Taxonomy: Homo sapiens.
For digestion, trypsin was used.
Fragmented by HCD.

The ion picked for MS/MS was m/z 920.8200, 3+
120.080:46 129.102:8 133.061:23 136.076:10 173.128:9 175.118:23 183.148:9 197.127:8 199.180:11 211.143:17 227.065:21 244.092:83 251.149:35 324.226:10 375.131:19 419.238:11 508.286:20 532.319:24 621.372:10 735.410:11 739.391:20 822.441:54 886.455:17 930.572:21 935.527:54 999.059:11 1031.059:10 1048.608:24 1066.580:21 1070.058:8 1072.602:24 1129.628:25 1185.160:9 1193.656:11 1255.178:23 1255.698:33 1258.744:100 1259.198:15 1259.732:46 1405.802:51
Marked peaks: 1258.744 (y11); 244.092 (b2); 822.441 (y7); 935.527 (y8); 1405.802 (y12); 120.080 (imm. F); 1072.602 (y18++); 1048.608 (y9); 175.118 (y1); 227.065 (b2-NH3); 508.286 (y4); 375.131 (b3); 211.143 (int. PL); 1259.198 (y21++); 735.410 (y6); 1193.656 (y20++); 999.059 (y17++); 621.372 (y5); 136.076 (imm. Y); 324.226 (int. PLL); 1185.160 (y20-NH3++); 183.148 (int. PL-CO)
Best hit: DQMELFLQNHVFPLLLSNLGYLR
Estimated confidence: secure, 99%
PTMs: none; Theoretical neutral mass: 2759.4469 Da; Backbone bonds with an ion: 13 of 22; Protein's organism: Homo sapiens; Neutral mass: 2759.438 Da